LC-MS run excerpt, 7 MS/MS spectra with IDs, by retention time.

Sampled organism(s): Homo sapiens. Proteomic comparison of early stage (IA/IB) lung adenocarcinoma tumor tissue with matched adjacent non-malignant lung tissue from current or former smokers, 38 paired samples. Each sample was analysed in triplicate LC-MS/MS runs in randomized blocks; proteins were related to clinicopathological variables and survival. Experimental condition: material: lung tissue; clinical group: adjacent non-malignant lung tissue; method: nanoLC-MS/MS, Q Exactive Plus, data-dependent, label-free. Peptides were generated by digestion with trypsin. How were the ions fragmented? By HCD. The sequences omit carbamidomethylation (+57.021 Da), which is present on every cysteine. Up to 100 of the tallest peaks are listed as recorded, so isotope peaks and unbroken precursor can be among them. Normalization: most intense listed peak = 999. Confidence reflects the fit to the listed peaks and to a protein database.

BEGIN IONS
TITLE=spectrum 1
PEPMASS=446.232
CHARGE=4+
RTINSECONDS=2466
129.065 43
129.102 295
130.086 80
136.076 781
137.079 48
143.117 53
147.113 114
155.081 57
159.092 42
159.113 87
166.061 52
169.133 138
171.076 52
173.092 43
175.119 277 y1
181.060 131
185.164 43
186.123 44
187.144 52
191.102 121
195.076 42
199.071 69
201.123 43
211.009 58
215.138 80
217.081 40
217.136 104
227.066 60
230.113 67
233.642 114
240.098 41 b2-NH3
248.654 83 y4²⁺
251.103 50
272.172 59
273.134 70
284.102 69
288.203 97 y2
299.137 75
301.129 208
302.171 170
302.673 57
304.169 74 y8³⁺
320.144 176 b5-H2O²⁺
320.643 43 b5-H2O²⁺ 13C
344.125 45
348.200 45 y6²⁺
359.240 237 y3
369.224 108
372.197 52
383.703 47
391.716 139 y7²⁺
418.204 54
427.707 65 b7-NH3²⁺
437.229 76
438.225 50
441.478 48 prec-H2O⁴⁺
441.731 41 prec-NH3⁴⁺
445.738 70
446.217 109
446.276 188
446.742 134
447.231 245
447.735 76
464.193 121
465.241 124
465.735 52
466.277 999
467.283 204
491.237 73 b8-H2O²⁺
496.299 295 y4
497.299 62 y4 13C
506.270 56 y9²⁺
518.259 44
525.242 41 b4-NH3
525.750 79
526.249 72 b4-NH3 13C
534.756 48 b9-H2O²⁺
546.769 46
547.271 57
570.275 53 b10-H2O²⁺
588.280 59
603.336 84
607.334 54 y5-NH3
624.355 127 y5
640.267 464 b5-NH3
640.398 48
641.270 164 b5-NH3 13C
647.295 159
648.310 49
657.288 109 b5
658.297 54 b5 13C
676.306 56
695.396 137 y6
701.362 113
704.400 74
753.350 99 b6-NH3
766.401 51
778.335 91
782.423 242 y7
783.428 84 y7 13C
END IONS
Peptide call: QQREDITQSAQHALR with an M+1 precursor [0.90]
Modifications: none
Organism: Homo sapiens

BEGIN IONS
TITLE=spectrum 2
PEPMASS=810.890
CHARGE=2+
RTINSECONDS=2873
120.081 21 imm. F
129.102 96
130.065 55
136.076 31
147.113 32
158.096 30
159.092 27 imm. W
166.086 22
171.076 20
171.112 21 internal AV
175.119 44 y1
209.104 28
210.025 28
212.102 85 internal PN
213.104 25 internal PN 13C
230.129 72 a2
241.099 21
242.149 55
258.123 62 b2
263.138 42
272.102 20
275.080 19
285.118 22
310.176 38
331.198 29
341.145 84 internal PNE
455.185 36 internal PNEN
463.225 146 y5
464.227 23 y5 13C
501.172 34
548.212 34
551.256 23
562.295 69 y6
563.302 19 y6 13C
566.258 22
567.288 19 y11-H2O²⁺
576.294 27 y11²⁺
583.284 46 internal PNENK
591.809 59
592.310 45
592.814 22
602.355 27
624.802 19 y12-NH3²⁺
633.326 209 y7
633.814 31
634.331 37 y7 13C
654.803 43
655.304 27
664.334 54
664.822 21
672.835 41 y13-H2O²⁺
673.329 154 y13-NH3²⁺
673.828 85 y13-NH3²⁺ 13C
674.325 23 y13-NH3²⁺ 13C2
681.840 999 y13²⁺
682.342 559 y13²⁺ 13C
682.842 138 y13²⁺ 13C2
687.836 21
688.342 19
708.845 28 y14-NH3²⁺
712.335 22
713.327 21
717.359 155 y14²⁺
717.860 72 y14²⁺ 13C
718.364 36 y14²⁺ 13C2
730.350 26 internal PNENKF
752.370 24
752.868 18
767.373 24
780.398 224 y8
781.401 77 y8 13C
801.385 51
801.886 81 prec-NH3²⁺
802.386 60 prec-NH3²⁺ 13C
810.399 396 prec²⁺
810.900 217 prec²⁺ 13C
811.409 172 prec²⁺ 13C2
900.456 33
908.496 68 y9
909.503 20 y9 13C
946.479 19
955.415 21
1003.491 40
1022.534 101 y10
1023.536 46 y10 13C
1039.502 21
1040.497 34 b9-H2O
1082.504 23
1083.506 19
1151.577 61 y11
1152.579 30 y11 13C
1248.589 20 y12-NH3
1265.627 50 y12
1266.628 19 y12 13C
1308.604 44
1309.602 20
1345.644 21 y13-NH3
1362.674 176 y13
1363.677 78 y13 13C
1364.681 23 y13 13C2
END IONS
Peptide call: WAPNENKFAVGSGSR with an M+1 precursor [0.90]
Modifications: none
Organism: Homo sapiens

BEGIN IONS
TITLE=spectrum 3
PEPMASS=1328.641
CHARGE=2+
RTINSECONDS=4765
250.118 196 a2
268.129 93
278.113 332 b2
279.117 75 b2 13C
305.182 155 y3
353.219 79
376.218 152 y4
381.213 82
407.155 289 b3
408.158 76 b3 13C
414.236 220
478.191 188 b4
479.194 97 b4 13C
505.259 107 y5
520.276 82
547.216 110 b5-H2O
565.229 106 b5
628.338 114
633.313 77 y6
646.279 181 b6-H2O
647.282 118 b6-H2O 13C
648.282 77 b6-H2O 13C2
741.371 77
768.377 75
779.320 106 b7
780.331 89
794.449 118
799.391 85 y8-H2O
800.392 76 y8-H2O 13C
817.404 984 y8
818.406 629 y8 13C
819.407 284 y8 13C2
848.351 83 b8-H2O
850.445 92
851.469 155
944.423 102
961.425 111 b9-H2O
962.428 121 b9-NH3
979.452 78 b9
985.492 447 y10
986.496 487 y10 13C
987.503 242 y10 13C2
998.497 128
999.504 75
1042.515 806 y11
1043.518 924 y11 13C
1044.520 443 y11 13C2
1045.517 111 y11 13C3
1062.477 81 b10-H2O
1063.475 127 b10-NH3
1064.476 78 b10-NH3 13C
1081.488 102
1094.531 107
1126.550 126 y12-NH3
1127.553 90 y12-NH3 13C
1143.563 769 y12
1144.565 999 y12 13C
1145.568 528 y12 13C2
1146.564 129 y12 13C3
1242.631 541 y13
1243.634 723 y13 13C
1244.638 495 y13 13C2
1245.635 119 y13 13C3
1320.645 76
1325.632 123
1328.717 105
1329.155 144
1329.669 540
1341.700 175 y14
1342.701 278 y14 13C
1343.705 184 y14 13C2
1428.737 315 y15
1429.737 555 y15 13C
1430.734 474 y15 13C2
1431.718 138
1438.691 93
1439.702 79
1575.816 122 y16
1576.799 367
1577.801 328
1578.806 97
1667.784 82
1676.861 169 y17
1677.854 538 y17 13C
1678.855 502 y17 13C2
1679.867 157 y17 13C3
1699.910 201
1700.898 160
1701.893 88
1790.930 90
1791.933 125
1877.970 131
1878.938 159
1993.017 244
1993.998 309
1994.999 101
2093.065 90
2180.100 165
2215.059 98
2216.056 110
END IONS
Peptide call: NYEASVDSLTFSVVTGPAPSQEAGTK with an M+1 precursor [0.90]
Modifications: none
Organism: Homo sapiens

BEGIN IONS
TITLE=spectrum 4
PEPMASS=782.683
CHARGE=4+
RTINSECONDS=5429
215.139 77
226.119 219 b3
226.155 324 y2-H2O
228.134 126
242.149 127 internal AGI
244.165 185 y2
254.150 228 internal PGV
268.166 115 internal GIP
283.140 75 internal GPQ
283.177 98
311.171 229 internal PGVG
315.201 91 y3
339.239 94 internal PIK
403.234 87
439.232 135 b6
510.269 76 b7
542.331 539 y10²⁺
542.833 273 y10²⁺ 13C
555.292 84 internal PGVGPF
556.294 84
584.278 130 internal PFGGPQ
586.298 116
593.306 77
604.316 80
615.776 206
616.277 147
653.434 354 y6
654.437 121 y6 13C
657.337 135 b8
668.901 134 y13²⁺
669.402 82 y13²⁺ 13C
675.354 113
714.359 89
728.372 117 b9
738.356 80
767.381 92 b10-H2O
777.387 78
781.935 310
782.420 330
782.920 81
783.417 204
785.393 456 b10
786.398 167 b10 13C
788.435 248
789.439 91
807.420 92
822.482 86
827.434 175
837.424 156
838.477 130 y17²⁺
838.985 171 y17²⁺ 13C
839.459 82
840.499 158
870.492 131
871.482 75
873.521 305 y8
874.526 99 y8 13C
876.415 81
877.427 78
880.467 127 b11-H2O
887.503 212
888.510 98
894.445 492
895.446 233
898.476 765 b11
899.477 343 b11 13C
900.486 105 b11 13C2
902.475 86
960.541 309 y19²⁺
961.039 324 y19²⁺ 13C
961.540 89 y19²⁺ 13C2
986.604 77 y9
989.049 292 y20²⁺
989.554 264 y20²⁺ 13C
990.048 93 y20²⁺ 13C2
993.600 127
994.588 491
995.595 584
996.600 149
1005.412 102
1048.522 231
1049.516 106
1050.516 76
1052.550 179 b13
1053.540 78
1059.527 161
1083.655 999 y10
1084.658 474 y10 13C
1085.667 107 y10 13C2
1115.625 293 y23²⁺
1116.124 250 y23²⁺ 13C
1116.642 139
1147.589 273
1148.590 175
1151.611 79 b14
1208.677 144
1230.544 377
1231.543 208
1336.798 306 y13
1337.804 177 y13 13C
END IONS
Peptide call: APGVGGAFAGIPGVGPFGGPQPGVPLGYPIKAPK [0.99]
Modifications: none
Organism: Homo sapiens

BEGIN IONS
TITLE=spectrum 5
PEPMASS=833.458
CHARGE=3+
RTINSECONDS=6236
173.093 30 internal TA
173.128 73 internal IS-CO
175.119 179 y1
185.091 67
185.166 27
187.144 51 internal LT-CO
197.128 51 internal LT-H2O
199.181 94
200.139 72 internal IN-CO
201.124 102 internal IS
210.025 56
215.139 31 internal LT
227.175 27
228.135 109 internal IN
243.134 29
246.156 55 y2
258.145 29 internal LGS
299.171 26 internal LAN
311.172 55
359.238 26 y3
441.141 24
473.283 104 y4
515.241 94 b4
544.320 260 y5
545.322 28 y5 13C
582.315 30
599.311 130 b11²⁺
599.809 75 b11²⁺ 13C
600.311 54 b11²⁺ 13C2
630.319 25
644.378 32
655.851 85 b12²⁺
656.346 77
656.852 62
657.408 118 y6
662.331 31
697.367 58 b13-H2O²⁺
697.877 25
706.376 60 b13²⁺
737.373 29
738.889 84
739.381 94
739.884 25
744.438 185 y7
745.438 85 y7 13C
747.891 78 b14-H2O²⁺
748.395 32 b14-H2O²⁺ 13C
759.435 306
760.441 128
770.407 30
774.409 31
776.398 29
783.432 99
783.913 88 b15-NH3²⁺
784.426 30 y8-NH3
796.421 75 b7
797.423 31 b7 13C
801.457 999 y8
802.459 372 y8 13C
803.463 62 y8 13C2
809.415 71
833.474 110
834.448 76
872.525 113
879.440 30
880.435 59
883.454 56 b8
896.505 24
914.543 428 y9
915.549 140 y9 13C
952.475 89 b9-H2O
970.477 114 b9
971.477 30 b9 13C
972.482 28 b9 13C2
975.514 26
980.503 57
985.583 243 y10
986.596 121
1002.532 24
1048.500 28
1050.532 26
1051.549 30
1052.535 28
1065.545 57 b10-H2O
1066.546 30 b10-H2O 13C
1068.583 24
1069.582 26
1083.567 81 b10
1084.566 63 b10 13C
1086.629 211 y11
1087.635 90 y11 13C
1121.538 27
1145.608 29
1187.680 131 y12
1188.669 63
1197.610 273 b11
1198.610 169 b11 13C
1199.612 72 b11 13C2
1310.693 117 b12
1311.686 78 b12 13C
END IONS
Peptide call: FMVHPAISSINLTTALGSLANIAR with an M+1 precursor [0.90]
Modifications: none
Organism: Homo sapiens

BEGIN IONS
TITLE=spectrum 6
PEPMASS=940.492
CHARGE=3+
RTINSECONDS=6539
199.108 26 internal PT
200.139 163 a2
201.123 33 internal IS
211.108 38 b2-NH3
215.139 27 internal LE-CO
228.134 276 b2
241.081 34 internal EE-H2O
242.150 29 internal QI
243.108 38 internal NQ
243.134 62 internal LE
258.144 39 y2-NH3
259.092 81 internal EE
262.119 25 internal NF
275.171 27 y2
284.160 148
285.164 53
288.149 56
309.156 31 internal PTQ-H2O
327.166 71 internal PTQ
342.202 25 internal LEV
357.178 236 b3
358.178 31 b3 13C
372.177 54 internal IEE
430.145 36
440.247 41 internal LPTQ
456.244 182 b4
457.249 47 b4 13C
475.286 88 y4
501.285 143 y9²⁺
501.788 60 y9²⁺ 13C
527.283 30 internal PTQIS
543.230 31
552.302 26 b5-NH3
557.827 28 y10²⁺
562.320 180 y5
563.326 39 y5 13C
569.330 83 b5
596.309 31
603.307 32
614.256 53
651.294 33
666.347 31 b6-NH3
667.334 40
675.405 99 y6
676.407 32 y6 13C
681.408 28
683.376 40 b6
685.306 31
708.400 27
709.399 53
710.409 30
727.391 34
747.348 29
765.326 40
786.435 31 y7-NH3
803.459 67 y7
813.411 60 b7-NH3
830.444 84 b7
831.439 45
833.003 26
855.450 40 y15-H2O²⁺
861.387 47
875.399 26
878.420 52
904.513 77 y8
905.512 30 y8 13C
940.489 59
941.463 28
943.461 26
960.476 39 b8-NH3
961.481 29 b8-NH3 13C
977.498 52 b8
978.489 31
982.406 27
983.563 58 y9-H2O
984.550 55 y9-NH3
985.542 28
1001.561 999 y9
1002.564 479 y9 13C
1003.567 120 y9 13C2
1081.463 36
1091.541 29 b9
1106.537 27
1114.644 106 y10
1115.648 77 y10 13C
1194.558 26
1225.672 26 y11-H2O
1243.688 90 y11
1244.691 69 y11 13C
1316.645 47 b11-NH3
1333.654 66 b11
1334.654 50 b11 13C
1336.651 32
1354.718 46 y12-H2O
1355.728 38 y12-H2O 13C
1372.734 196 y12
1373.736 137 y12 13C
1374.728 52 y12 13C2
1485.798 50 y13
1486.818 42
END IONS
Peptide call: NLEVLNFFNNQIEELPTQISSLQK with an M+1 precursor [0.90]
Modifications: none
Organism: Homo sapiens

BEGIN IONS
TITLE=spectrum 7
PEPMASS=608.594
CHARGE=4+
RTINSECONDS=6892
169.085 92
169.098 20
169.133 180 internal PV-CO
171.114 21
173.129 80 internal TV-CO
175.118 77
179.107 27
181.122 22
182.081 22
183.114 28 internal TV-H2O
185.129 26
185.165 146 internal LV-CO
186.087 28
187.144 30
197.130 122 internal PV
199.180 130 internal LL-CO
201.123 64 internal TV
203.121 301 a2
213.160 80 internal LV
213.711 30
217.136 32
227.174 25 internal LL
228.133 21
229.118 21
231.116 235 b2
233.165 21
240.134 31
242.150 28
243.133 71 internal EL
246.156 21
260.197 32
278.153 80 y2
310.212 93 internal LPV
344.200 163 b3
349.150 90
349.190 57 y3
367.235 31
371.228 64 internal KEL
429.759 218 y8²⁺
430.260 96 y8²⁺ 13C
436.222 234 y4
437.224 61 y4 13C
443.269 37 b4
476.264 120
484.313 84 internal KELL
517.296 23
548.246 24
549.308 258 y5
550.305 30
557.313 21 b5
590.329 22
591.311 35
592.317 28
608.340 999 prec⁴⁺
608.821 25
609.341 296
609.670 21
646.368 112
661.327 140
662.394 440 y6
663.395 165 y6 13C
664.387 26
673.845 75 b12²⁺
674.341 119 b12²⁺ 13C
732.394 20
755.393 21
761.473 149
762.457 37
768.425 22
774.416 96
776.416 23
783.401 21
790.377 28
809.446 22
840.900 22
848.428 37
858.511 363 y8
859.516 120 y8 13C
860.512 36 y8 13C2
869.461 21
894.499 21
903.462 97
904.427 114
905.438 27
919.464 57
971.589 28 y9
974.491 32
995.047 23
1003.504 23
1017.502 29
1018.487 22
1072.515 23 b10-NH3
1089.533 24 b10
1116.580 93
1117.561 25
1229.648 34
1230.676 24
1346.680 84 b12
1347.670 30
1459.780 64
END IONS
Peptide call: VMLVNSMNTVKELLPVLISAMK with an M+1 precursor [0.90]
Modifications: none
Organism: Homo sapiens